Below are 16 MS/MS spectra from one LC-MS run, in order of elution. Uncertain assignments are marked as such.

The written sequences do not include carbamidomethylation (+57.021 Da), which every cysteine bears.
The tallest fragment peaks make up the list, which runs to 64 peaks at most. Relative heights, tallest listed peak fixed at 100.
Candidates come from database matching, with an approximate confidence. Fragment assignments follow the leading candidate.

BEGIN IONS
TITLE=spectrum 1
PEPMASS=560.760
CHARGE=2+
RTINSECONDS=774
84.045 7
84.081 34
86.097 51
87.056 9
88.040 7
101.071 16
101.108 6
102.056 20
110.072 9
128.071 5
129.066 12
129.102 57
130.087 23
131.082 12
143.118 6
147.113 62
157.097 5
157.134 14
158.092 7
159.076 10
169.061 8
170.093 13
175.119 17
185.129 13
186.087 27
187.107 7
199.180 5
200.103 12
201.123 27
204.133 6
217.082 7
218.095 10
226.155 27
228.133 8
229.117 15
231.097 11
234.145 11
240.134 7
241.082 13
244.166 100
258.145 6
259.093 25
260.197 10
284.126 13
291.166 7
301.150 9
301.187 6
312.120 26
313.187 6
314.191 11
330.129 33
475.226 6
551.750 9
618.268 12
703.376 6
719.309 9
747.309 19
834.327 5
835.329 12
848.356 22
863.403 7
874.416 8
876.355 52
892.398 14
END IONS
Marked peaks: 244.166 -> y2+; 147.113 -> y1+; 129.102 -> y1-H2O+; 876.355 -> b7+; 84.081 -> imm(K-NH3); 226.155 -> y2-H2O+; 130.087 -> y1-NH3+; 848.356 -> a7+; 102.056 -> imm(E); 747.309 -> b6+; 618.268 -> b5+; 218.095 -> a2+; 551.750 -> prec-NH3++; 87.056 -> a1+; 88.040 -> imm(D); 84.045 -> imm(E-H2O); 101.108 -> imm(K)
Possible sequences:
  NMTRDEEPK via the M+1 peak (0.99)
Molecular formula: C44H74N14O18S; Monoisotopic mass: 1118.5026 Da; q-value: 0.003; Protein: DNA topoisomerase 2 top-2 (top-2, Q23670); Stretches of unproven order: N1-D5

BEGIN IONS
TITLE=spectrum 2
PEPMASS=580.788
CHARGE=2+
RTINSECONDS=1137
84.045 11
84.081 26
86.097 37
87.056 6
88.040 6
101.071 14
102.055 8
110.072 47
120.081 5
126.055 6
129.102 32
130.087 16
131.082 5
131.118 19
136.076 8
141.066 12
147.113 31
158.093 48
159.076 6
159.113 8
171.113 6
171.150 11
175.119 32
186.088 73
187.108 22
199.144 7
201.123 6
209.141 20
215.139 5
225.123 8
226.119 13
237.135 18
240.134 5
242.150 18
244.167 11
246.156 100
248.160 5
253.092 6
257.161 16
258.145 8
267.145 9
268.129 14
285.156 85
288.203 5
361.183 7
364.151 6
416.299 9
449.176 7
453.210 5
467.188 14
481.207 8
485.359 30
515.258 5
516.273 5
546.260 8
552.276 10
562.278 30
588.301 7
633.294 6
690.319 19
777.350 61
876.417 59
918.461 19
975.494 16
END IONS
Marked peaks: 246.156 -> y2+; 285.156 -> b3+; 186.088 -> b2+; 777.350 -> y8+; 876.417 -> y9+; 158.093 -> a2+; 175.119 -> y1+; 187.108 -> internal VS; 690.319 -> y7+; 975.494 -> y10+; 257.161 -> a3+; 101.071 -> imm(Q); 268.129 -> b3-NH3+; 84.045 -> imm(Q-NH3); 171.150 -> internal VV-CO; 267.145 -> b3-H2O+; 159.113 -> internal VS-CO; 546.260 -> y5+; 361.183 -> y3+; 199.144 -> internal VV; 633.294 -> y6+; 87.056 -> a1+; 171.113 -> internal AV; 515.258 -> y11-NH3++
Possible sequences:
  NAVVSGSGQN[Deamidated]AR (0.99)
Molecular formula: C45H77N17O19; Monoisotopic mass: 1159.5582 Da; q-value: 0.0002; Protein: Transthyretin-like family protein (ttr-26, Q9XXR5); Stretches of unproven order: N1-A2, G8-Q9

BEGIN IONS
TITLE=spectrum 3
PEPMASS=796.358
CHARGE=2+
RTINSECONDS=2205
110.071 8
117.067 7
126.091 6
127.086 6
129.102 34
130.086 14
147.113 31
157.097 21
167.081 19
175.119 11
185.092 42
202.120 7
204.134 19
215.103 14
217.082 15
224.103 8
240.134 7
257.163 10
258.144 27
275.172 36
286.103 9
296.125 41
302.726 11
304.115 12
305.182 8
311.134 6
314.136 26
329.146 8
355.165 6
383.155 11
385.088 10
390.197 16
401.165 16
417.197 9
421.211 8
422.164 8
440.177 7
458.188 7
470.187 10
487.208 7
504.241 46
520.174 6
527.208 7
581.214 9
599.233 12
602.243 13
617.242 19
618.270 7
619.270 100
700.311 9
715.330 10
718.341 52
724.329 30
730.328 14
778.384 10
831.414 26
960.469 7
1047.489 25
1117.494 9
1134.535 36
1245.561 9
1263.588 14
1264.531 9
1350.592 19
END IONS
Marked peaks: 619.270 -> y5+; 718.341 -> y6+; 504.241 -> y4+; 185.092 -> internal SP; 296.125 -> internal PSE-H2O; 1134.535 -> y10+; 275.172 -> y2+; 129.102 -> y1-H2O+; 147.113 -> y1+; 724.329 -> y13++; 258.144 -> y2-NH3+; 831.414 -> y7+; 314.136 -> internal PSE; 1047.489 -> y9+; 157.097 -> internal SP-CO; 167.081 -> internal SP-H2O; 1350.592 -> y12+; 617.242 -> internal PSESSE; 401.165 -> internal SPSE; 390.197 -> y3+; 217.082 -> internal SE; 130.086 -> y1-NH3+; 1263.588 -> y11+; 215.103 -> internal VN[Deamidated]; 602.243 -> y5-NH3+; 304.115 -> internal SES; 257.163 -> y2-H2O+; 715.330 -> y13-H2O++; 417.197 -> internal SSEI; 1245.561 -> y11-H2O+; 286.103 -> internal SES-H2O; 1117.494 -> y10-NH3+; 329.146 -> b4+; 224.103 -> b3-H2O+; 117.067 -> a2+; 527.208 -> b6-H2O+; 440.177 -> b5-H2O+; 487.208 -> y4-NH3+; 458.188 -> b5+; 960.469 -> y8+; 311.134 -> b4-H2O+
Possible sequences:
  GSPSESSEIVN[Deamidated]NDQK (0.95)
  GSPSESSEIVNN[Deamidated]DQK (0.05)
The site of the modification is ambiguous.
Molecular formula: C63H102N18O30; Monoisotopic mass: 1590.7009 Da; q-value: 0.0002; Protein: Heat shock protein Hsp-16.1/Hsp-16.11 (hsp-16.1, P34696); Stretches of unproven order: G1-S2

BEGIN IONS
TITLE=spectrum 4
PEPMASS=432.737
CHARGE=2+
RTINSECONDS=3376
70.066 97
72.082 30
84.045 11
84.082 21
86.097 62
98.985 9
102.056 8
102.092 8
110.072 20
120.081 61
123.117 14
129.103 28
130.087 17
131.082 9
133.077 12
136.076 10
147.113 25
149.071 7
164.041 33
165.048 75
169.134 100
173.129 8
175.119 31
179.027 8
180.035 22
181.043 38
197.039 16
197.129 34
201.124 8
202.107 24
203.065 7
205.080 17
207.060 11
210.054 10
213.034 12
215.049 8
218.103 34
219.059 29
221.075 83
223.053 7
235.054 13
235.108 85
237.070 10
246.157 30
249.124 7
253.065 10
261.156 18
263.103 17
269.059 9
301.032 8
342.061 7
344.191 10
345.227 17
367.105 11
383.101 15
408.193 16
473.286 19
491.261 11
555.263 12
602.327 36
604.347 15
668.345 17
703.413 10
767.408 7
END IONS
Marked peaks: 169.134 -> a2+; 70.066 -> imm(P); 86.097 -> imm(L/I); 120.081 -> imm(F); 197.129 -> b2+; 72.082 -> imm(V); 129.103 -> y1-H2O+; 147.113 -> y1+; 84.082 -> imm(K-NH3); 261.156 -> y2+; 130.087 -> y1-NH3+; 668.345 -> y5+; 408.193 -> y3+; 604.347 -> y5-CH4SO+; 555.263 -> y4+; 491.261 -> y4-CH4SO+; 344.191 -> y3-CH4SO+; 703.413 -> y6-CH4SO+; 767.408 -> y6+
Possible sequences:
  PVLFM[Oxidation]NK (0.95)
Molecular formula: C40H65N9O10S; Monoisotopic mass: 863.4575 Da; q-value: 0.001; Protein: Elongation factor 2 (eef-2, P29691); Stretches of unproven order: none

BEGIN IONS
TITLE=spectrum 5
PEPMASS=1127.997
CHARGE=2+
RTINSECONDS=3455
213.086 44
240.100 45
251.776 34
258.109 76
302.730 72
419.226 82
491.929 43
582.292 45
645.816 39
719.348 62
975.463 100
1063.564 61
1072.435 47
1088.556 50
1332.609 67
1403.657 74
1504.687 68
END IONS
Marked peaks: 975.463 -> y9+; 419.226 -> y4+; 258.109 -> b3-H2O+; 1403.657 -> y13+; 1504.687 -> y14+; 1332.609 -> y12+; 719.348 -> y6+; 1088.556 -> y10+; 582.292 -> y5+
Possible sequences:
  SSTETDETADEINAAHYSQGK via the M+1 peak (0.90)
Molecular formula: C91H140N26O41; Monoisotopic mass: 2252.9669 Da; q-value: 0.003; Protein: Peptidyl-prolyl cis-trans isomerase 4 (cyn-4, P52012); Stretches of unproven order: S1-E7, D10-E11, N13-A15, S18-K21

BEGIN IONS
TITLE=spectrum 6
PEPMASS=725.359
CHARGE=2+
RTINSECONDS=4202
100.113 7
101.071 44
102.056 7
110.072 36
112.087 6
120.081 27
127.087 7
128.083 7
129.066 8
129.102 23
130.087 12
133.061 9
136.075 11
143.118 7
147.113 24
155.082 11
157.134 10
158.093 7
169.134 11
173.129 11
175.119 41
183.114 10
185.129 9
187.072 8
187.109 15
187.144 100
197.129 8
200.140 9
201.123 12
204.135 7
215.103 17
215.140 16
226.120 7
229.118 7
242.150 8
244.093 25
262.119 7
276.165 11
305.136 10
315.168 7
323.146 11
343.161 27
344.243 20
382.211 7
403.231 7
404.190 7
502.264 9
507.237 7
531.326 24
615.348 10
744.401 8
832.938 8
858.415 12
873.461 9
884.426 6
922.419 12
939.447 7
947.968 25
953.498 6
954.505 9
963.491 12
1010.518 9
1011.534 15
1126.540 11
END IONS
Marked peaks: 101.071 -> imm(Q); 175.119 -> y1+; 110.072 -> imm(H); 120.081 -> imm(F); 963.491 -> y8+; 136.075 -> imm(Y); 323.146 -> b3+; 276.165 -> y2+; 615.348 -> y5+; 305.136 -> b3-H2O+; 502.264 -> y4+; 744.401 -> y6-H2O+; 102.056 -> imm(E); 158.093 -> a2+; 112.087 -> imm(R-NH3)
Possible sequences:
  GQHYSNFLPETR via the M+1 peak (0.90)
Molecular formula: C64H93N19O20; Monoisotopic mass: 1447.6844 Da; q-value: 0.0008; Protein: IBR domain-containing protein (CELE_F14F9.4, Q9GUC8); Stretches of unproven order: G1-H3, S5-F7, P9-E10

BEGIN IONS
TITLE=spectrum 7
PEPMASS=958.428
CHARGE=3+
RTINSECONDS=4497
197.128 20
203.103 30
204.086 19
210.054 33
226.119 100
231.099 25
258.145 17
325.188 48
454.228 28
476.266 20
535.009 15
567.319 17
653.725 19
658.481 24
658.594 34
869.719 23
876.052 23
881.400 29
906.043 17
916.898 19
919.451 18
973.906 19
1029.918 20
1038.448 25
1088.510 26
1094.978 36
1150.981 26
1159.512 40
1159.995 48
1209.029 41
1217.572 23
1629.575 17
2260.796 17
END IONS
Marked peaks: 226.119 -> internal PQ; 325.188 -> internal PQV; 1209.029 -> y21++; 1159.512 -> y20++; 1094.978 -> y19++; 203.103 -> a2+; 881.400 -> y23+++; 454.228 -> internal EPQV; 1150.981 -> y20-NH3++; 1088.510 -> y9+; 231.099 -> b2+; 1038.448 -> y18++; 1217.572 -> y10+; 1029.918 -> y18-NH3++; 476.266 -> y4+; 973.906 -> y17++; 916.898 -> y16++; 258.145 -> y2-H2O+; 567.319 -> internal PQVEL
Possible sequences:
  TEPQVELENGGQEEDEPDRDESIEK via the M+1 peak (0.90)
Molecular formula: C116H182N32O53; Monoisotopic mass: 2871.2530 Da; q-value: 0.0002; Protein: SAP domain-containing protein (acin-1, P91156); Stretches of unproven order: T1-E2, P3-Q4, G10-D15, P17-E21, S22-K25

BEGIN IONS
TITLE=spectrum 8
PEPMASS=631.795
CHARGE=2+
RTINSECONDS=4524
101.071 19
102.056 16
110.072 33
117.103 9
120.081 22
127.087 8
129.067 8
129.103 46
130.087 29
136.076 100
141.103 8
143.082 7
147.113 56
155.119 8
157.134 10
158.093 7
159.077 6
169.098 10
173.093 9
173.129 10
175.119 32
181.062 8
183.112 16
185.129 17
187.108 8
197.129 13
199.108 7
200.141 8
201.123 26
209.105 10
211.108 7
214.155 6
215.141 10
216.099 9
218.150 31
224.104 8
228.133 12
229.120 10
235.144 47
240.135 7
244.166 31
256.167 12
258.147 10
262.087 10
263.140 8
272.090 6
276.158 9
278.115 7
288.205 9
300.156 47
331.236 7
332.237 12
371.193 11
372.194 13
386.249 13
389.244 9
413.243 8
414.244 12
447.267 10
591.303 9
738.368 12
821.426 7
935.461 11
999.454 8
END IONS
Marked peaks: 136.076 -> imm(Y); 147.113 -> y1+; 235.144 -> a2+; 129.103 -> y1-H2O+; 130.087 -> y1-NH3+; 120.081 -> imm(F); 102.056 -> imm(E); 738.368 -> y6+; 935.461 -> y8-CH4SO+; 258.147 -> y2-H2O+; 276.158 -> y2+; 591.303 -> y5+; 389.244 -> y3+; 263.140 -> b2+; 999.454 -> y8+
Possible sequences:
  VYNM[Oxidation]FSDIEK via the M+1 peak (0.99)
Molecular formula: C56H84N12O19S; Monoisotopic mass: 1260.5696 Da; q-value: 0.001; Protein: E3 ubiquitin-protein ligase bre-1 (rfp-1, P34537); Stretches of unproven order: V1-Y2, N3-M4, S6-D7

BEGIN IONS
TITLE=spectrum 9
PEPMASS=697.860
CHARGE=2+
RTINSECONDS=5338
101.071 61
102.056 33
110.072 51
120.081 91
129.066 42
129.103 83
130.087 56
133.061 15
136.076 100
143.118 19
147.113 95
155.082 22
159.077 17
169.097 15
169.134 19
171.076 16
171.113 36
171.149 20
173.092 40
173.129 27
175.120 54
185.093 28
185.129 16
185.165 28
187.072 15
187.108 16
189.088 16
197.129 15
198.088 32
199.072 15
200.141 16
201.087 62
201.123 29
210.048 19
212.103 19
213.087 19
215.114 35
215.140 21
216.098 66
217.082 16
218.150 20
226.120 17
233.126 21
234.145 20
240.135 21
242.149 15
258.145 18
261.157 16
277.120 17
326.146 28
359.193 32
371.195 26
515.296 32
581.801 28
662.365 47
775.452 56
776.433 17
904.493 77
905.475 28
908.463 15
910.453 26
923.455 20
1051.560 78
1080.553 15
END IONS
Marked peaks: 147.113 -> y1+; 120.081 -> imm(F); 129.103 -> y1-H2O+; 1051.560 -> y8+; 904.493 -> y7+; 216.098 -> b3+; 101.071 -> a2+; 130.087 -> y1-NH3+; 775.452 -> y6+; 662.365 -> y5+; 129.066 -> b2+; 102.056 -> imm(E); 198.088 -> b3-H2O+; 515.296 -> y4+; 359.193 -> y3+; 581.801 -> y9-NH3++; 326.146 -> b4-H2O+
Possible sequences:
  AGSQFELFRPDK (0.99)
Molecular formula: C63H95N17O19; Monoisotopic mass: 1393.6990 Da; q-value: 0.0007; Protein: Proteasome subunit beta (pbs-1, Q966I8); Stretches of unproven order: A1-G2, P10-D11

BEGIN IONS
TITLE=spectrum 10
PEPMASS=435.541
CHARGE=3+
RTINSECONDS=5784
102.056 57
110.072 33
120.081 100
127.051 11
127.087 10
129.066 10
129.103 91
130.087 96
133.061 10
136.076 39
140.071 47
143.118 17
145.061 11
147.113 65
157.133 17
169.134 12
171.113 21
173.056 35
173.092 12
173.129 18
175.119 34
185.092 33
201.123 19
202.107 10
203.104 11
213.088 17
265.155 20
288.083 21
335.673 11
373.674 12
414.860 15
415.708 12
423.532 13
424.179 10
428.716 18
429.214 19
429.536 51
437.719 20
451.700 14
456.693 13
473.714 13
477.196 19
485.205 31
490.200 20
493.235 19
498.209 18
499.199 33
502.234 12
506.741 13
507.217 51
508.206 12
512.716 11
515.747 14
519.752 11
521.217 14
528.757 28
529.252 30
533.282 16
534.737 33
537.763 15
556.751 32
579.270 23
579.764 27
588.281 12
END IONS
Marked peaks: 120.081 -> imm(F); 429.536 -> prec-H2O+++; 173.056 -> b2+; 175.119 -> y1+; 110.072 -> imm(H); 288.083 -> b3+; 533.282 -> y4+; 145.061 -> a2+; 335.673 -> y5++
Possible sequences:
  N[Deamidated]GDISFHFNPR (0.30)

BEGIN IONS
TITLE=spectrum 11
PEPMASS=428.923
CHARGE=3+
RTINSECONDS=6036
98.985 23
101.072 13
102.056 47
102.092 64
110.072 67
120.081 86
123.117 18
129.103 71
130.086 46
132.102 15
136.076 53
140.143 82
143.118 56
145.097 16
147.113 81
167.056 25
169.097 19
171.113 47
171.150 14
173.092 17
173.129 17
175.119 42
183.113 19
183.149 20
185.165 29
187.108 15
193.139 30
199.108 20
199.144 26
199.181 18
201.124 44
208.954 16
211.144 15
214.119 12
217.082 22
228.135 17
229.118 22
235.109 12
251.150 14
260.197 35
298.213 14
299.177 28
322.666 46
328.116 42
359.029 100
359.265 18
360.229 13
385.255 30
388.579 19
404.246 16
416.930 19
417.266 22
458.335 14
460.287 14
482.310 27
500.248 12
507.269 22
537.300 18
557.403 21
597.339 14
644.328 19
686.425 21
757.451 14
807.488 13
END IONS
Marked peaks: 147.113 -> y1+; 129.103 -> y1-H2O+; 102.056 -> imm(E); 130.086 -> y1-NH3+; 260.197 -> y2+; 557.403 -> y5+; 359.265 -> y3+; 228.135 -> b2+; 458.335 -> y4+; 500.248 -> b5+
Possible sequences:
  LNSANVEVVVIK (0.90)
Molecular formula: C57H101N15O18; Monoisotopic mass: 1283.7449 Da; Stretches of unproven order: L1-N2, S3-N5, V6-E7

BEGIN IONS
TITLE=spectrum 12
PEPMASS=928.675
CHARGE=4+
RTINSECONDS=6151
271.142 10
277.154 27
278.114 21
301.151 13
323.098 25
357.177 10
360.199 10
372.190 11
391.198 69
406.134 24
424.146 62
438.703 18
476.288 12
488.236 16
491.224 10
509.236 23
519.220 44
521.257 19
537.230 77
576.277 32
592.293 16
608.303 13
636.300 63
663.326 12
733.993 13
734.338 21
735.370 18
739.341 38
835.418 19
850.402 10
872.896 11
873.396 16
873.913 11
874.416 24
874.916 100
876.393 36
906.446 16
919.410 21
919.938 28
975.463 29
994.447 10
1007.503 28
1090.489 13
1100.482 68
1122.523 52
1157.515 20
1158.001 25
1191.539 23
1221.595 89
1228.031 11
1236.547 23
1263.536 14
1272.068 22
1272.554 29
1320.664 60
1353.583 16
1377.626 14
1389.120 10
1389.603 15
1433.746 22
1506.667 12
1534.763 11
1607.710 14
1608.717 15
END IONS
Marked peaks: 1221.595 -> b11-NH3+; 537.230 -> y9-NH3++; 391.198 -> b3+; 1100.482 -> y19++; 739.341 -> y6+; 876.393 -> y7+; 576.277 -> y5+; 975.463 -> y8+; 277.154 -> b2+; 1158.001 -> b21-H2O++; 1191.539 -> y10+; 1236.547 -> y22++; 1272.068 -> y23++; 278.114 -> internal YN; 1157.515 -> y20++; 438.703 -> y7++; 1353.583 -> y24++; 488.236 -> y8++; 873.396 -> y15++ isotope; 1608.717 -> y14+ isotope; 1607.710 -> y14+; 1377.626 -> y12+; 1263.536 -> y23-NH3++; 1090.489 -> y9+; 733.993 -> y19+++; 301.151 -> internal TAQ; 1506.667 -> y13+; 1228.031 -> y22-NH3++; 872.896 -> y15++; 372.190 -> internal TAQA; 357.177 -> internal NIE; 994.447 -> y17++; 360.199 -> y3+; 271.142 -> internal AQA; 1389.120 -> y25++
Possible sequences:
  LYNIETAQAYASANPDDQHTESVTDVHYSENAR via the M+2 peak (0.98)
Molecular formula: C157H233N45O60; Monoisotopic mass: 3708.6564 Da; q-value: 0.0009; Protein: Cleavage stimulation factor 50 kDa subunit (cpf-1, Q19864); Stretches of unproven order: L1-Y2, I4-Q8, S12-A13, P15-D16, D17-Q18, S22-V23, S29-E30, N31-R33

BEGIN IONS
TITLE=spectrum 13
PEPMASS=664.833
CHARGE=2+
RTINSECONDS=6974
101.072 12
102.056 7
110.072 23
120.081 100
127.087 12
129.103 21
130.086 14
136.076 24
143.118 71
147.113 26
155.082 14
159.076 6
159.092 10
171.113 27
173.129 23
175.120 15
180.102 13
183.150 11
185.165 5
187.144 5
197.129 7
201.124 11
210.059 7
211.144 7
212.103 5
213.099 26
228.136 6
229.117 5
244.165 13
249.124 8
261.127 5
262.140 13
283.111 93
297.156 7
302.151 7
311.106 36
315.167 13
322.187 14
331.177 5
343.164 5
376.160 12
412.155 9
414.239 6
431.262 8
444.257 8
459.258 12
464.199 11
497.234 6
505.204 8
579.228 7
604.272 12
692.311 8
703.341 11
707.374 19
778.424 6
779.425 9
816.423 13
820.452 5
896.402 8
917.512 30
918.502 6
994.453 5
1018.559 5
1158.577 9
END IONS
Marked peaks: 120.081 -> imm(F); 283.111 -> a2+; 311.106 -> b2+; 917.512 -> y8+; 147.113 -> y1+; 129.103 -> y1-H2O+; 707.374 -> y6+; 130.086 -> y1-NH3+; 459.258 -> y8++; 101.072 -> imm(Q); 412.155 -> b3+; 431.262 -> y4+; 102.056 -> imm(E); 414.239 -> y4-NH3+; 820.452 -> y7+; 1018.559 -> y9+
Possible sequences:
  M[Dioxidation]FTPLFEQGVK (0.85)
Molecular formula: C61H93N13O18S; Monoisotopic mass: 1327.6482 Da; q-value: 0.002; Stretches of unproven order: M1-F2, F6-E7, Q8-V10

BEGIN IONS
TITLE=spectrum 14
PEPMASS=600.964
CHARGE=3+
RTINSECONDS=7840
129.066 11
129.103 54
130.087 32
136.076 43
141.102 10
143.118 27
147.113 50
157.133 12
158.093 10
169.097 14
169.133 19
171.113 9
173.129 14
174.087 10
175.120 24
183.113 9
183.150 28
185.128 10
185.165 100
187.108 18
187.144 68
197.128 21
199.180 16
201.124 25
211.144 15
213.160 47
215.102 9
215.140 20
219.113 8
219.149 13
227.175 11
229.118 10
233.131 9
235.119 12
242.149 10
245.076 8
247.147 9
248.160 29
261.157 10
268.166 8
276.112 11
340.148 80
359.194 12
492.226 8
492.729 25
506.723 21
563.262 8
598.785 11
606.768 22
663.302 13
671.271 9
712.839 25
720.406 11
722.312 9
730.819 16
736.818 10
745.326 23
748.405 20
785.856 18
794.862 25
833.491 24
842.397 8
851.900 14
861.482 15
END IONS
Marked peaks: 185.165 -> a2+; 129.103 -> y1-H2O+; 147.113 -> y1+; 213.160 -> b2+; 130.087 -> y1-NH3+; 248.160 -> y2+; 794.862 -> y14++; 745.326 -> y13++; 785.856 -> y14-H2O++; 359.194 -> y3-H2O+; 736.818 -> y13-NH3++; 492.226 -> y4+; 842.397 -> y15-H2O++
Possible sequences:
  VLVASNFNEIALDETK with a calcium ion in place of two protons (+37.947 Da); the site is not settled (0.40)

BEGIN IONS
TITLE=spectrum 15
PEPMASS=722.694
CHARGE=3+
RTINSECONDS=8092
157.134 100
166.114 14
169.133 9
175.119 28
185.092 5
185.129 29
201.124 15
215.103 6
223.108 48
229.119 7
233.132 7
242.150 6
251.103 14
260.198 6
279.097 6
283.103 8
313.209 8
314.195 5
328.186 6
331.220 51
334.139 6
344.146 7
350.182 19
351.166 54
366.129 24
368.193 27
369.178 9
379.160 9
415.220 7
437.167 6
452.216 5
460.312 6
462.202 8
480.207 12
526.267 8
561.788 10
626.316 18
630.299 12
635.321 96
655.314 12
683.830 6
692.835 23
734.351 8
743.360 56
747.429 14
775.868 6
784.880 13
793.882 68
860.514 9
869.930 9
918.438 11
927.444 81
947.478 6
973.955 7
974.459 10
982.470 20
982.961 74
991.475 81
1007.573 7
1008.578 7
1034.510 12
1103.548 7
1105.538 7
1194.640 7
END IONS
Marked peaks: no assignments
Possible sequences: unidentified

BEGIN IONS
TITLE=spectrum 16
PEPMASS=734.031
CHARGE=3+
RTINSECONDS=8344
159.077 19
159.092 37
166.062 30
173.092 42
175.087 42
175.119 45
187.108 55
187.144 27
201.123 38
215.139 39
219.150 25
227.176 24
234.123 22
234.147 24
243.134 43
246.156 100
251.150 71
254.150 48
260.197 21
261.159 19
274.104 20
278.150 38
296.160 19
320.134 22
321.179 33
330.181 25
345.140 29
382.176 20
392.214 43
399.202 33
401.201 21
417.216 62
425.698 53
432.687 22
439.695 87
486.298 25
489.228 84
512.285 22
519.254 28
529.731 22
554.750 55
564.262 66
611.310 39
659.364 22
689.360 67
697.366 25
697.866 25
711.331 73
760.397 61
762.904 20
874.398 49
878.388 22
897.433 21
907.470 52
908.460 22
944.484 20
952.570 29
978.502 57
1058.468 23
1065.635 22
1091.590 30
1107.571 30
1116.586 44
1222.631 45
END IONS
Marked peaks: 246.156 -> y2+; 439.695 -> b7++; 489.228 -> b8++; 251.150 -> b2+; 689.360 -> y7+; 760.397 -> y8+; 978.502 -> y10+; 554.750 -> b9++; 907.470 -> y9+; 1222.631 -> y12+; 175.119 -> y1+; 1091.590 -> y11+; 345.140 -> internal SADA; 519.254 -> y5+; 878.388 -> b7+; 274.104 -> internal SAD
Possible sequences:
  IHM[Oxidation]IDDHVMLAFAGLSADAR via the M+1 peak (0.95)
Molecular formula: C95H151N27O29S2; Monoisotopic mass: 2198.0612 Da; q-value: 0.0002; Protein: Proteasome subunit alpha type-7 (pas-4, Q95005); Stretches of unproven order: I1-H2, M3-H7, G14-L15, S16-D18

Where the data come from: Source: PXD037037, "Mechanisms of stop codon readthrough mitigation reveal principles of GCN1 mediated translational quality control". The study's record names Caenorhabditis elegans and Homo sapiens. Proteolysis was carried out with trypsin. Acquisition: HCD on Q Exactive HF.